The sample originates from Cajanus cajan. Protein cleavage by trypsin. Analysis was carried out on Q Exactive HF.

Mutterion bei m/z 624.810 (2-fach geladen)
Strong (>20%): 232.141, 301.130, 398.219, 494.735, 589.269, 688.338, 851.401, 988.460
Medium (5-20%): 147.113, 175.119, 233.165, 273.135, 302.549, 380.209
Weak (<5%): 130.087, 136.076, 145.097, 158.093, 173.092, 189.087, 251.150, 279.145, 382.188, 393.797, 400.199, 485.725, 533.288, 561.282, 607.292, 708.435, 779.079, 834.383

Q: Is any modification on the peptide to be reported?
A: Nope.

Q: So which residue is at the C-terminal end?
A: Arginine [R].

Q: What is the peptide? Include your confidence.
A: FIHYVNQDGR
Probability correct: 0.99
Alternative assignments: none in contention

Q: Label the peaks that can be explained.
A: 175.119 y_1, 232.141 y_2, 589.269 y_5, 688.338 y_6, 851.401 y_7, 988.460 y_8, 494.735 y_8(2+), 398.219 b_3, 561.282 b_4, 158.093 y_1-17, 485.725 y_8-18(2+), 380.209 b_3-18, 233.165 a_2, 533.288 a_4, 251.150 internal-IH, 273.135 internal-HY-28, 301.130 internal-HY, 400.199 internal-HYV, 136.076 immonium Y